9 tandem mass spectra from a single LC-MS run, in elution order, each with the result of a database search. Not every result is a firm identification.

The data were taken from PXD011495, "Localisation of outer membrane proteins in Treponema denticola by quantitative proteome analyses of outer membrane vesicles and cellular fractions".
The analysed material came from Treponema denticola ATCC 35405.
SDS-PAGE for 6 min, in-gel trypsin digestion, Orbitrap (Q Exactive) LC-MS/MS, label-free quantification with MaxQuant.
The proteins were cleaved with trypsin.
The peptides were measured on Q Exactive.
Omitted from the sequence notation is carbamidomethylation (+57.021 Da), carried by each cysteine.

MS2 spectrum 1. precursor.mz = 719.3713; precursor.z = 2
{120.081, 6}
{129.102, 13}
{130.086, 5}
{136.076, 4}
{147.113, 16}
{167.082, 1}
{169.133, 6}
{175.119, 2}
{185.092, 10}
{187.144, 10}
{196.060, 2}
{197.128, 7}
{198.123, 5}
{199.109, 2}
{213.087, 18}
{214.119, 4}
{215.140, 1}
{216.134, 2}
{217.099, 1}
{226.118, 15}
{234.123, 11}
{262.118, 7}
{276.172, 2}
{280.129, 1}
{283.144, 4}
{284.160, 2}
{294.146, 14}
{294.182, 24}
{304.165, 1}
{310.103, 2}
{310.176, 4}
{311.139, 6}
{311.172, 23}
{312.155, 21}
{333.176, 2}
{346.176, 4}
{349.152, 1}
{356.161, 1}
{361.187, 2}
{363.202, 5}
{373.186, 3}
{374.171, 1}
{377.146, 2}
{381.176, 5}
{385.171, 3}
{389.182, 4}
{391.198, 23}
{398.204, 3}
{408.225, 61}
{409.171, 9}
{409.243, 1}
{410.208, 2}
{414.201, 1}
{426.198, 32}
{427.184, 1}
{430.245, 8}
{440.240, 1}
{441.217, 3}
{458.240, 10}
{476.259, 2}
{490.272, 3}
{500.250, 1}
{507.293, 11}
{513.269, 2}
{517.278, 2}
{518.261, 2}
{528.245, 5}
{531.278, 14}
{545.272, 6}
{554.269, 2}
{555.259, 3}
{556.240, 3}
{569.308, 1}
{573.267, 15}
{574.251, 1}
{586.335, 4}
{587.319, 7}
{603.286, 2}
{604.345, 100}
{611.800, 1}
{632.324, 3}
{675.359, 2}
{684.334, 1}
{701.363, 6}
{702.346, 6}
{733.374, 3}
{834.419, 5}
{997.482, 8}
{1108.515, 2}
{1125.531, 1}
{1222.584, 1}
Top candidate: TLPQYTTTPTGEK via the M+1 peak 99%
Mods: none; Calculated mass: 1435.7195 Da; Protein: Phosphohexose mutase family protein (TDE_0864, Q73PD5); Neutral mass: 1436.728 Da (M+1 peak); Order taken from the database: T1-L2, P9-T10, G11-E12
Peak identities: y1-H2O = 129.102, y1-NH3 = 130.086, immonium Y = 136.076, y1 = 147.113, a2 = 187.144, b2-H2O = 197.128, b2 = 215.140, b3-H2O = 294.182, y3 = 333.176, y5-H2O = 513.269, y5 = 531.278, y10-H2O²⁺ = 554.269, y11-NH3²⁺ = 603.286, y11²⁺ = 611.800, y6 = 632.324, y7 = 733.374, y8 = 834.419, y9 = 997.482, y10-NH3 = 1108.515, y10 = 1125.531, y11 = 1222.584

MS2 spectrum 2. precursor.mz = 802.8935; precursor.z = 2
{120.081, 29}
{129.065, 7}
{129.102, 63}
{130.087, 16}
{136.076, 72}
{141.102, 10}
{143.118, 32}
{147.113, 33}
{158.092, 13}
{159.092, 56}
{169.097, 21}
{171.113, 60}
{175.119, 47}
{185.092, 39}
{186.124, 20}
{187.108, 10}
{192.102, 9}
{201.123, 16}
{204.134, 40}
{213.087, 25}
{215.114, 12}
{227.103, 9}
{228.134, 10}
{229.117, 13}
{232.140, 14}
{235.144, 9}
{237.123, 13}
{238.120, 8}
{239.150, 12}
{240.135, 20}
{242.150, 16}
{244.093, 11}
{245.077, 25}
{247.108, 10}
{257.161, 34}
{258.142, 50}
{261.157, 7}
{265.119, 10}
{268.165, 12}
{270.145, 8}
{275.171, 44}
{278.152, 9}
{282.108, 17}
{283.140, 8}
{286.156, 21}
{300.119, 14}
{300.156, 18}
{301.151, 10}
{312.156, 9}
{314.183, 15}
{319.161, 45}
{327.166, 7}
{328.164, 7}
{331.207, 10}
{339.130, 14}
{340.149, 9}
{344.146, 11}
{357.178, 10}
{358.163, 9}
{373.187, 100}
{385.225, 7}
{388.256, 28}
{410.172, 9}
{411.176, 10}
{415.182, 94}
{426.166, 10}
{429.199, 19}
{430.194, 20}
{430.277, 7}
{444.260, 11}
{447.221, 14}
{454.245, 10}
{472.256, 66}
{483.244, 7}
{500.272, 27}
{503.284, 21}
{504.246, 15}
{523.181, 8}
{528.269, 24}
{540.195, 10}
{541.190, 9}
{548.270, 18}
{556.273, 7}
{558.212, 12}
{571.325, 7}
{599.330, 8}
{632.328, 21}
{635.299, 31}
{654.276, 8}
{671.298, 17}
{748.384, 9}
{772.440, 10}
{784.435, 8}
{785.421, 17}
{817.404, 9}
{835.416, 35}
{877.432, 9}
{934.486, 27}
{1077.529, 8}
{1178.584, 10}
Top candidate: DPSGSNIVSLSTQN(deam)GK 99%
Mods: deamidation on N14; Calculated mass: 1603.7689 Da; Protein: Lipoprotein (TDE_2104, Q73KW3); Neutral mass: 1603.772 Da; Order taken from the database: D1-P2, G4-N6
Peak identities: y1-H2O = 129.102, y1-NH3 = 130.087, y1 = 147.113, a2 = 185.092, y2-H2O = 186.124, y2-NH3 = 187.108, y2 = 204.134, b2 = 213.087, b3-H2O = 282.108, b3 = 300.119, y3-H2O = 301.151, y3 = 319.161, b4-H2O = 339.130, b5-H2O = 426.166, y4-NH3 = 430.194, y4 = 447.221, b6-NH3 = 541.190, y5 = 548.270, PSGSNI internal = 556.273, b6 = 558.212, y6 = 635.299, b7-NH3 = 654.276, b7 = 671.298, y7 = 748.384, y8-H2O = 817.404, y8 = 835.416, y9 = 934.486

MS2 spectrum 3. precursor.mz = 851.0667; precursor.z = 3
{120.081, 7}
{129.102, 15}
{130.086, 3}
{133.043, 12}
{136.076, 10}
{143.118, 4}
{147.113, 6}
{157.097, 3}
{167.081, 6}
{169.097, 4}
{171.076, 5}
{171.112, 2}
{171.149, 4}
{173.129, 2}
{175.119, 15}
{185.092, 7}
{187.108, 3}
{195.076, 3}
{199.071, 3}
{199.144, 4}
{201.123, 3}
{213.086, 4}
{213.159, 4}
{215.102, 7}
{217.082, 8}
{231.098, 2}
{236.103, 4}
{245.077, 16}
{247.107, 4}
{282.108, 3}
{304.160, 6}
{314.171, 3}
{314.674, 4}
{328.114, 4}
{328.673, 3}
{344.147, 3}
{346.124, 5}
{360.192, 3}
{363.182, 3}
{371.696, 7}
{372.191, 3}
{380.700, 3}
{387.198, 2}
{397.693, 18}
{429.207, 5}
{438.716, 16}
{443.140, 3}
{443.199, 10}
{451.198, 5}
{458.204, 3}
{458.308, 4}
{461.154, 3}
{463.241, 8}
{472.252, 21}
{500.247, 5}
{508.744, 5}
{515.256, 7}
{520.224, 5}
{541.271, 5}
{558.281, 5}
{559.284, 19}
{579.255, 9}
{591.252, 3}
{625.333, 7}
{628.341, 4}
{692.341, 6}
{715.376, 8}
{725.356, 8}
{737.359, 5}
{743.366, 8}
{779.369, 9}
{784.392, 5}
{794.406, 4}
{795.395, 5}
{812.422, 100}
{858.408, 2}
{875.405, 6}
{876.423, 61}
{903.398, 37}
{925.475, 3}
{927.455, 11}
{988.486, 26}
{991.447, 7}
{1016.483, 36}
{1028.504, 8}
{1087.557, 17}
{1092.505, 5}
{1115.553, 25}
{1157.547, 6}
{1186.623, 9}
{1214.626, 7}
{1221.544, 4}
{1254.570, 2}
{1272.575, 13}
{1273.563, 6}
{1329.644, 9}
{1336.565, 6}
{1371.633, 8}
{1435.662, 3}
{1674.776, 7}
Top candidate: RLSDSPSCIVVDETDPSLQM(ox)ER via the M+1 peak 99%
Mods: oxidation on M20; Calculated mass: 2549.1738 Da; Protein: Chaperone protein HtpG (htpG, P61188); Neutral mass: 2550.178 Da (M+1 peak); Order taken from the database: R1-D4
Peak identities: immonium C(cam) = 133.043, SP-CO internal = 157.097, SP-H2O internal = 167.081, VV-CO internal = 171.149, LS-CO internal = 173.129, y1 = 175.119, SP internal = 185.092, VD-CO internal = 187.108, TD-H2O internal = 199.071, VV internal = 199.144, LS internal = 201.123, DP internal = 213.086, IV internal = 213.159, VD internal = 215.102, TD internal = 217.082, ET internal = 231.098, DE internal = 245.077, y2 = 304.160, VVD internal = 314.171, DET-H2O internal = 328.114, b6²⁺ = 328.673, VDE internal = 344.147, DET internal = 346.124, b7-H2O²⁺ = 363.182, b7²⁺ = 372.191, y3-CH4SO = 387.198, y7²⁺ = 438.716, b8-H2O²⁺ = 443.199, y3 = 451.198, PSCI internal = 458.204, DETD internal = 461.154, b4 = 472.252, b9²⁺ = 508.744, y4-CH4SO = 515.256, b5-H2O = 541.271, b10²⁺ = 558.281, b5 = 559.284, y4 = 579.255, y5-CH4SO = 628.341, y5 = 692.341, a7 = 715.376, b7-H2O = 725.356, b7 = 743.366, y6 = 779.369, y7-CH4SO = 812.422, y7-H2O = 858.408, a8 = 875.405, y7 = 876.423, b8 = 903.398, y8-CH4SO = 927.455, a9 = 988.486, y8 = 991.447, b9 = 1016.483, y9-CH4SO = 1028.504, a10 = 1087.557, y9 = 1092.505, b10 = 1115.553, y10-CH4SO = 1157.547, a11 = 1186.623, b11 = 1214.626, y10 = 1221.544, y11-CH4SO = 1272.575, b12 = 1329.644, y11 = 1336.565, y12-CH4SO = 1371.633, b15 = 1674.776

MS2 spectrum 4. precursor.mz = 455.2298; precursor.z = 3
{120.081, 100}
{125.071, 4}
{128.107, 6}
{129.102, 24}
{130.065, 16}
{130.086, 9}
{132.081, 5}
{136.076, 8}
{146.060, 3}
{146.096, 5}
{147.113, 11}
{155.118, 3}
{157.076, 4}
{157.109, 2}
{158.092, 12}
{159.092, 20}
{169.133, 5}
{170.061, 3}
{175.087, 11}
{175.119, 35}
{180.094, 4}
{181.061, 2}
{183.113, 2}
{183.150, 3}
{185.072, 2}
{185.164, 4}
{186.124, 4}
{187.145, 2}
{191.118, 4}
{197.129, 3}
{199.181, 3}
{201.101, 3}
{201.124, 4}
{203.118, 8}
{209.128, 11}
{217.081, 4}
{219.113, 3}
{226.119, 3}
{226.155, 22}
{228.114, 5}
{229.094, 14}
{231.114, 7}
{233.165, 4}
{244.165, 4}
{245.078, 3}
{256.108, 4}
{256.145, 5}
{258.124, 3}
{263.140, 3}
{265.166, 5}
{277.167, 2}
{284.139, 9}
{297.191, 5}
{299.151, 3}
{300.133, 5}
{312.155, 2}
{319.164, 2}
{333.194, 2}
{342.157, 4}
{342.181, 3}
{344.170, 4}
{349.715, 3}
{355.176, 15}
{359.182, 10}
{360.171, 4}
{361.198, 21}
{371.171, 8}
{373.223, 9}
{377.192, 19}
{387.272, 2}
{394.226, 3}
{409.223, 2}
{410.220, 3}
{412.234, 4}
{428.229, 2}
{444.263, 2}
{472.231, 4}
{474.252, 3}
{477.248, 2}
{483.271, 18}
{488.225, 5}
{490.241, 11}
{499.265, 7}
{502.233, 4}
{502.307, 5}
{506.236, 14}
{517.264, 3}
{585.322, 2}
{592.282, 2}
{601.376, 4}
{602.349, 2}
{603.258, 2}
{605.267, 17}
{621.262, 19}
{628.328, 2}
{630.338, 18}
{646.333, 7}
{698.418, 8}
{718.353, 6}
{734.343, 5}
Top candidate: KPWAFLDEW(ox)R 55% / KPW(ox)AFLDEWR 15%
Localization is not certain.
Neutral mass: 1362.668 Da
Peak identities under the best match: immonium F = 120.081, y1-H2O = 157.109, y1-NH3 = 158.092, immonium W = 159.092, y1 = 175.119, AF-CO internal = 191.118, b2-NH3 = 209.128, DE-CO internal = 217.081, AF internal = 219.113, b2 = 226.155, DE internal = 245.078, PW-CO internal = 256.145, WA internal = 258.124, PW internal = 284.139, PWA internal = 355.176, y2-H2O = 359.182, y2 = 377.192, b3-H2O = 394.226, b3 = 412.234, b4 = 483.271, y3-H2O = 488.225, y3 = 506.236, y4 = 621.262, b5 = 630.338, y5 = 734.343

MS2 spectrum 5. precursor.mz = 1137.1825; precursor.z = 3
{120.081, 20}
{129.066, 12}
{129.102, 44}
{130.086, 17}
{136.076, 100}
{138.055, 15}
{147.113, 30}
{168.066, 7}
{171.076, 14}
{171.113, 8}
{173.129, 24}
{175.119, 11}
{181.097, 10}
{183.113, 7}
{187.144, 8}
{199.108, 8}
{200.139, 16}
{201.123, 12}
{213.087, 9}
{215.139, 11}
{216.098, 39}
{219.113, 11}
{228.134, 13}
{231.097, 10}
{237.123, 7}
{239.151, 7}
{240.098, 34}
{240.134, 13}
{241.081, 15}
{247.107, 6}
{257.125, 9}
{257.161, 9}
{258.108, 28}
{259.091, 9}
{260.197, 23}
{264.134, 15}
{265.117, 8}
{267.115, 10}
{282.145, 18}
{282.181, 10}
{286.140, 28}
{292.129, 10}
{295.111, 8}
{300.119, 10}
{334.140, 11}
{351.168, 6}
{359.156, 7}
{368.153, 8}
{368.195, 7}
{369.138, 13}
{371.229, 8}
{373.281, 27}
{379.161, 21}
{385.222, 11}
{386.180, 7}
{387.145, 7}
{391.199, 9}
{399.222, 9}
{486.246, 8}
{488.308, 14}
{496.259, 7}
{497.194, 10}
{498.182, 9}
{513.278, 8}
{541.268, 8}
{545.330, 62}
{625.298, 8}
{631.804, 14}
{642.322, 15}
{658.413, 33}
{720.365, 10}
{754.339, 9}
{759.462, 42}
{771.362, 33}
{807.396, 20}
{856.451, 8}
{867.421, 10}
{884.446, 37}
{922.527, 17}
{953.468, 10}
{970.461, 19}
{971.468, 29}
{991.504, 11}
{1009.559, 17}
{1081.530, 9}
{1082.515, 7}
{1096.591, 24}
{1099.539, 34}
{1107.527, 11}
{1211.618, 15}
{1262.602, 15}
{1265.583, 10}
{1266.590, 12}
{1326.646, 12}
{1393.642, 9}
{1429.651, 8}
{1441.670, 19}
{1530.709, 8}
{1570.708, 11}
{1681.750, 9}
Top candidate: KQQQEEISQYMSTEQEDDDSSYTLGDLLK via the M+1 peak 99%
Mods: none; Calculated mass: 3407.5199 Da; Protein: Cytidylate kinase (cmk, Q73KY7); Neutral mass: 3408.526 Da (M+1 peak); Order taken from the database: K1-Q2, S12-Q15
Peak identities: b2-H2O²⁺ = 120.081, y1-H2O = 129.102, y1-NH3 = 130.086, immonium Y = 136.076, y1 = 147.113, LG internal = 171.113, IS-CO internal = 173.129, IS-H2O internal = 183.113, y3²⁺ = 187.144, IS internal = 201.123, TE-H2O internal = 213.087, TL internal = 215.139, SQ internal = 216.098, TE internal = 231.097, YT-CO internal = 237.123, b2-H2O = 239.151, QE-H2O internal = 240.098, b2-NH3 = 240.134, EE-H2O internal = 241.081, YT-H2O internal = 247.107, QQ internal = 257.125, b2 = 257.161, QE internal = 258.108, EE internal = 259.091, y2 = 260.197, QY-CO internal = 264.134, YT internal = 265.117, YM-CO internal = 267.115, LGD internal = 286.140, QY internal = 292.129, YM internal = 295.111, TEQ internal = 359.156, b3-NH3 = 368.195, y7-H2O²⁺ = 371.229, y3 = 373.281, SQY internal = 379.161, b3 = 385.222, LGDL internal = 399.222, b8²⁺ = 486.246, y4 = 488.308, b4 = 513.278, b9-H2O²⁺ = 541.268, y5 = 545.330, b5-NH3 = 625.298, b10²⁺ = 631.804, b5 = 642.322, y6 = 658.413, b6-NH3 = 754.339, y7 = 759.462, b6 = 771.362, a7 = 856.451, b7-NH3 = 867.421, b7 = 884.446, y8 = 922.527, b8-H2O = 953.468, y9 = 1009.559, b9-H2O = 1081.530, b9-NH3 = 1082.515, y10 = 1096.591, b9 = 1099.539, y11 = 1211.618, b10 = 1262.602, y12 = 1326.646, b11 = 1393.642, y13 = 1441.670, y14 = 1570.708, y15-NH3 = 1681.750

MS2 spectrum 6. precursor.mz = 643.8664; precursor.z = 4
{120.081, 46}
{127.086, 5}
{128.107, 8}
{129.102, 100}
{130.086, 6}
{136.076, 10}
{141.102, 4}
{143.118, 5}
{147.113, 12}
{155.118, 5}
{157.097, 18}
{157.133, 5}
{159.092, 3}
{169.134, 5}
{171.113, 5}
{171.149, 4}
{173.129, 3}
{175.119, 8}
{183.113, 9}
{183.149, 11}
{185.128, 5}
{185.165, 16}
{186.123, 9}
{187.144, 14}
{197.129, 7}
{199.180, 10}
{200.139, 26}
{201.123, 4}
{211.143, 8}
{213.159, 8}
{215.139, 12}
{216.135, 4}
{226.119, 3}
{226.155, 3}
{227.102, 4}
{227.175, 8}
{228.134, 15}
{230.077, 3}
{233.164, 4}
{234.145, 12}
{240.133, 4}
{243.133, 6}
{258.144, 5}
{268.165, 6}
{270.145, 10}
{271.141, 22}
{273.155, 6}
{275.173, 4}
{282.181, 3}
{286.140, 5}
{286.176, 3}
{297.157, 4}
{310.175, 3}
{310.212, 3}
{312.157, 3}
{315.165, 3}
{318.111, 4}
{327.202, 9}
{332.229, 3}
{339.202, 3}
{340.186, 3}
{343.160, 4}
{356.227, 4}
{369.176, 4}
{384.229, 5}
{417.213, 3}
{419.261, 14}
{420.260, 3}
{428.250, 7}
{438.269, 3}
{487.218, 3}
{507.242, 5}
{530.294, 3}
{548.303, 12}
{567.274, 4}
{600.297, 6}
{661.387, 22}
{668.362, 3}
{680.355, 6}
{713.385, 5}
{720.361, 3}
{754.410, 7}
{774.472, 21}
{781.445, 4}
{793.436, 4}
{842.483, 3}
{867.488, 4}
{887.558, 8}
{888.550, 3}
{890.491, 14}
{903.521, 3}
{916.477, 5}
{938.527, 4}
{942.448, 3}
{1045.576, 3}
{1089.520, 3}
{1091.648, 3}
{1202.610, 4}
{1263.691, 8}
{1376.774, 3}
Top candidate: GVNLVLGDGIKEIGDGFIILESGKK via the M+1 peak 99%
Mods: none; Calculated mass: 2570.4320 Da; Protein: Coenzyme A disulfide reductase, putative (TDE_0153, Q73RD6); Neutral mass: 2571.436 Da (M+1 peak); Order taken from the database: G1-V2, V5-I10, K11-E12, G14-D15, G16-F17, G23-K24
Peak identities: immonium F = 120.081, a2 = 129.102, y1-NH3 = 130.086, LG-CO internal = 143.118, y1 = 147.113, b2 = 157.097, LG internal = 171.113, LV-CO internal = 185.165, GK internal = 186.123, II-CO internal = 199.180, NL-CO internal = 200.139, LV internal = 213.159, EI-CO internal = 215.139, II internal = 227.175, NL internal = 228.134, GDG internal = 230.077, KE-H2O internal = 240.133, EI internal = 243.133, KE internal = 258.144, b3 = 271.141, SGK internal = 273.155, LGD internal = 286.140, VNL internal = 327.202, y3 = 332.229, LGDG internal = 343.160, a4 = 356.227, b4 = 384.229, y4 = 419.261, GIKE internal = 428.250, y5-H2O = 530.294, y5 = 548.303, y6 = 661.387, y7 = 774.472, y8 = 887.558, b18-H2O²⁺ = 890.491, b10 = 938.527, y10 = 1091.648, y12 = 1263.691, y13 = 1376.774

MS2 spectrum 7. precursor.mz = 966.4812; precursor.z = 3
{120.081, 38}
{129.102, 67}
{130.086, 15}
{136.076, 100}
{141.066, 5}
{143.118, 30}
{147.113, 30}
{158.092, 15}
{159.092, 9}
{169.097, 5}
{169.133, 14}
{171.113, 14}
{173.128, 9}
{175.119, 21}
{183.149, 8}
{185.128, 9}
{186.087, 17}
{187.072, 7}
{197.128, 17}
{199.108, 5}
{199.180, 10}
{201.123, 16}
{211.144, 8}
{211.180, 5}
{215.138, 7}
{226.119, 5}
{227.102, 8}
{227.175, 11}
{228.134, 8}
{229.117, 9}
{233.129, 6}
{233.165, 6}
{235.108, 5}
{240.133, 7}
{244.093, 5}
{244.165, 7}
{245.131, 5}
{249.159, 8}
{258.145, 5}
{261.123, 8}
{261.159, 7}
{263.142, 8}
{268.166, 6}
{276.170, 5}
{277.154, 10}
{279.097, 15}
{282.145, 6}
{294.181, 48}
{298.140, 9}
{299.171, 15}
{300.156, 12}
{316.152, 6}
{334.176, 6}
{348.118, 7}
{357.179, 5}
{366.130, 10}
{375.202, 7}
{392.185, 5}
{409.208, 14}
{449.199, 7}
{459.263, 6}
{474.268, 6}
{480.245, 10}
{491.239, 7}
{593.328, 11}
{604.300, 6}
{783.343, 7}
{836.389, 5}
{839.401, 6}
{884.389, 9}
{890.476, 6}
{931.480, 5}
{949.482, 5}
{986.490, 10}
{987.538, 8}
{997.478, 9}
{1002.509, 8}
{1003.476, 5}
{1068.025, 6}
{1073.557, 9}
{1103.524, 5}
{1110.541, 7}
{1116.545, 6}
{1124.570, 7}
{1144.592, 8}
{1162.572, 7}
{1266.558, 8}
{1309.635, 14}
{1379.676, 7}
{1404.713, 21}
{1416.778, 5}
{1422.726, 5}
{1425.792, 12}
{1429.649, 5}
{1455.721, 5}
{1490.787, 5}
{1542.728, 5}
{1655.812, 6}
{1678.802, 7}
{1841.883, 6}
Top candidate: GLYDSLIYGVEGQRPDTYYILADFK via the M+1 peak 90%
Mods: none; Calculated mass: 2895.4331 Da; Protein: Alpha-1,4 glucan phosphorylase (glgP, Q73JK7); Neutral mass: 2896.422 Da (M+1 peak); Order taken from the database: G1-L2, S5-L6, G9-I20
Peak identities: immonium F = 120.081, y1-H2O = 129.102, y1-NH3 = 130.086, immonium Y = 136.076, a2 = 143.118, y1 = 147.113, b2 = 171.113, y2-H2O = 276.170, y2-NH3 = 277.154, y2 = 294.181, DSL-H2O internal = 298.140, LAD internal = 300.156, DSL internal = 316.152, b3 = 334.176, YDS-H2O internal = 348.118, YDS internal = 366.130, y3-NH3 = 392.185, y3 = 409.208, b4 = 449.199, y4 = 480.245, y5 = 593.328, y17²⁺ = 986.490, y18²⁺ = 1068.025, y19²⁺ = 1124.570

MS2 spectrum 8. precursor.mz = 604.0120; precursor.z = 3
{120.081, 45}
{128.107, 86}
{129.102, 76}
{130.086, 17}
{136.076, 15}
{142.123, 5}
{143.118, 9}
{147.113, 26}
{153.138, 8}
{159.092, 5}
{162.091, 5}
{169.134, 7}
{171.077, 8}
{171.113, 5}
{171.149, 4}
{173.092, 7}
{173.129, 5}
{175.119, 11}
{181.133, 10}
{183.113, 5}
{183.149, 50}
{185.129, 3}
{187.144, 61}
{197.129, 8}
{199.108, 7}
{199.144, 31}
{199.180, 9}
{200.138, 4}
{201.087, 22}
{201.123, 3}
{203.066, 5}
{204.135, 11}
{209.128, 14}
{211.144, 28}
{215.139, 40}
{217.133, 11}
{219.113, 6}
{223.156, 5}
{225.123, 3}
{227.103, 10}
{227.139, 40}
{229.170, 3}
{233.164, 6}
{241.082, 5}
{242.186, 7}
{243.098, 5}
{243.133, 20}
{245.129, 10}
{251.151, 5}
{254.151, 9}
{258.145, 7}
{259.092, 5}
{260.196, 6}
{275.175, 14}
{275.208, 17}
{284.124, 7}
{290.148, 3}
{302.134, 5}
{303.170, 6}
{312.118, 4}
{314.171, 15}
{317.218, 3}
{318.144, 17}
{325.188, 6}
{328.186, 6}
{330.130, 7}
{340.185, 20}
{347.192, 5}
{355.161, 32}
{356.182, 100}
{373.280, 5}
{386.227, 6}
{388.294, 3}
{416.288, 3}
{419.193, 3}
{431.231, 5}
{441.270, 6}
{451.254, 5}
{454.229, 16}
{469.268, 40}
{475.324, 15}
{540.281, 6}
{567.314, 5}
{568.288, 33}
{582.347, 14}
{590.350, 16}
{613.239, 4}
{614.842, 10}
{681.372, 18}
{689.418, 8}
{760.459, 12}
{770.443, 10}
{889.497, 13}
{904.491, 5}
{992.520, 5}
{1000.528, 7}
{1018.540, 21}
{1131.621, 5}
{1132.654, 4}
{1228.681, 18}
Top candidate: (ac)-LAEIIPIEEAVDSLKK 90%
Mods: acetylation on the N-terminus; Calculated mass: 1809.0135 Da; Protein: Pyruvate-ferredoxin oxidoreductase (TDE_2198, Q73KL9); Neutral mass: 1809.014 Da; Order taken from the database: L1-A2
Peak identities: a1 = 128.107, y1-H2O = 129.102, y1-NH3 = 130.086, y1 = 147.113, a2 = 199.144, b2-H2O = 209.128, b2 = 227.139, y2 = 275.208, VDS-H2O internal = 284.124, VDS internal = 302.134, EEA-H2O internal = 312.118, AEI internal = 314.171, a3 = 328.186, EEA internal = 330.130, PIE internal = 340.185, b3 = 356.182, y3 = 388.294, a4 = 441.270, b4-H2O = 451.254, b4 = 469.268, y4 = 475.324, b5 = 582.347, y5 = 590.350, y11²⁺ = 614.842, y6 = 689.418, y7 = 760.459, y8 = 889.497, y9-H2O = 1000.528, y9 = 1018.540, y10 = 1131.621, y11 = 1228.681

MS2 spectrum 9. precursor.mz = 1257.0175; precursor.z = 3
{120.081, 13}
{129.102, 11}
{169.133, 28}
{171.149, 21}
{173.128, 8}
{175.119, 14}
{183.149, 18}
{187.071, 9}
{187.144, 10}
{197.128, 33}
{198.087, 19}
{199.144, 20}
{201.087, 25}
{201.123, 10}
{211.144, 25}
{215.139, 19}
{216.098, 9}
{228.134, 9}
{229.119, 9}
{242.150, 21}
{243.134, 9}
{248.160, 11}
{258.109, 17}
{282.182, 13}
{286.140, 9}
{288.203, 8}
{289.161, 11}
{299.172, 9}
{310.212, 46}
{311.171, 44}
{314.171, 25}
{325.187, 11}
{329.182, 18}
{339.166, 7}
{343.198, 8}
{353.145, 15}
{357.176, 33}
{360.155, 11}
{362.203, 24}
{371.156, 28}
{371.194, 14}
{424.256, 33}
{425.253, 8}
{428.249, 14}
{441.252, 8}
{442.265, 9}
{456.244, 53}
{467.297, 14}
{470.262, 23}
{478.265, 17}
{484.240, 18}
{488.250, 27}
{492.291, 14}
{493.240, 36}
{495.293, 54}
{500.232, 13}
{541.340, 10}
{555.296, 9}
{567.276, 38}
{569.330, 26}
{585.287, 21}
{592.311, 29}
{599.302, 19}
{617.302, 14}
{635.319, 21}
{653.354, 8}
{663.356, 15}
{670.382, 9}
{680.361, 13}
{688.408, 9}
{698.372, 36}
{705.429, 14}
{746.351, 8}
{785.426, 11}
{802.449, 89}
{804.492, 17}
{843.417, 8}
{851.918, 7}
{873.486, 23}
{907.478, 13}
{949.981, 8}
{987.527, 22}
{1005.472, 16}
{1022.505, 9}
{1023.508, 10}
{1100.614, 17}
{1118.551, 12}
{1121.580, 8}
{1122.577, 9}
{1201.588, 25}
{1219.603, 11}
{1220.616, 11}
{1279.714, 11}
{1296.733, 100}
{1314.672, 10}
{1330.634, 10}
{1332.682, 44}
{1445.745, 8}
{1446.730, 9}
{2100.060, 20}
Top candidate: VVEGAIEPFDKFPGSEITIIQSIPVLNAPIVMNTK via the M+2 peak 90%
Mods: none; Calculated mass: 3766.0267 Da; Protein: Lipoprotein, putative (TDE_1356, Q73N00); Neutral mass: 3768.031 Da (M+2 peak); Order taken from the database: E3-A5, P8-F12, P13-E16, I17-I23, P24-V25, P29-I30, T34-K35
Peak identities: immonium F = 120.081, y1-H2O = 129.102, a2 = 171.149, b2 = 199.144, GAI internal = 242.150, y2 = 248.160, EGA internal = 258.109, API internal = 282.182, VEG internal = 286.140, LNA internal = 299.172, IPV internal = 310.212, IQS-H2O internal = 311.171, AIE internal = 314.171, IQS internal = 329.182, VEGA internal = 357.176, PFD internal = 360.155, y3 = 362.203, PGSE internal = 371.156, EGAI internal = 371.194, PVLN internal = 424.256, a5 = 428.249, PIVM internal = 441.252, IIQS internal = 442.265, b5 = 456.244, PGSEI internal = 484.240, PFDK internal = 488.250, y4 = 493.240, PVLNA internal = 495.293, PIVMN internal = 555.296, b6 = 569.330, PGSEIT internal = 585.287, y5 = 592.311, PFDKF internal = 635.319, b7-H2O = 680.361, b7 = 698.372, y7-NH3 = 785.426, y7 = 802.449, b16²⁺ = 851.918, y8 = 873.486, b18-H2O²⁺ = 949.981, y9 = 987.527, y10 = 1100.614, y12-NH3 = 1279.714, y12 = 1296.733, b12-H2O = 1314.672, b12 = 1332.682